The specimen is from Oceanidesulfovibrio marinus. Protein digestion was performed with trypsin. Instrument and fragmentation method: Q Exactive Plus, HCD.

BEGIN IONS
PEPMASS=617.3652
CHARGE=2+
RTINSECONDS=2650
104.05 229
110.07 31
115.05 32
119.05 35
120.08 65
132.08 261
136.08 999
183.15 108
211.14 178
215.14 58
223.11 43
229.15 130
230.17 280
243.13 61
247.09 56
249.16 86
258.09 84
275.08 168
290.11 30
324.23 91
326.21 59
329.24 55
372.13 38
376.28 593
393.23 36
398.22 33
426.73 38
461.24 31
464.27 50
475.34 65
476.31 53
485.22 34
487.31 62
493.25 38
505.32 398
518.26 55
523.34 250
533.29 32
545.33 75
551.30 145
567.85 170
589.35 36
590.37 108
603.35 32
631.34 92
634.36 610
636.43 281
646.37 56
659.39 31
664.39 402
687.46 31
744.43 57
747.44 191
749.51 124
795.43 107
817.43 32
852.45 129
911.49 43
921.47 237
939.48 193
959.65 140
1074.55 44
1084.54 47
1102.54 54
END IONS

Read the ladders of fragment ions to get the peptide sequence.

With a charge of 2+, the precursor at m/z 617.3652 amounts to 1232.716 Da as a neutral molecule.

The y-ion series, read from the C-terminus, with a start of 19.018 (water plus a proton):
y1 376.28: +357.26 = K(+229.16)
y2 523.34: +147.06 = F
y3 636.43: +113.09 = L/I
y4 749.51: +113.08 = L/I
y6 959.65: +210.14 = possibly L/I + P (order not shown)
MH+ minus the last y ion: 274.07 = possibly C(+57.02) + N (order not shown)

b ions, from the N-terminus, starting at a proton (1.007):
b2 275.08: +274.07 = possibly C(+57.02) + N (order not shown)
b3 372.13: +97.05 = P
b4 485.22: +113.09 = L/I

From these steps alone: <274.07>PLLLFK(tmt). Read L as L or I.

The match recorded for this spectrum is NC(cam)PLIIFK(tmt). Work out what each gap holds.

274.07 Da is NC(cam), whose residues add up to 274.074.
Total: 1232.715 Da calculated, 1232.716 Da from the precursor.

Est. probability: 99%
Marked peaks: 376.28 -> y1, 636.43 -> y3, 230.17 -> tag ion, 523.34 -> y2, 275.08 -> b2, 959.65 -> y6, 749.51 -> y4, 324.23 -> internal-PLI, 120.08 -> immonium F, 247.09 -> a2, 372.13 -> b3, 485.22 -> b4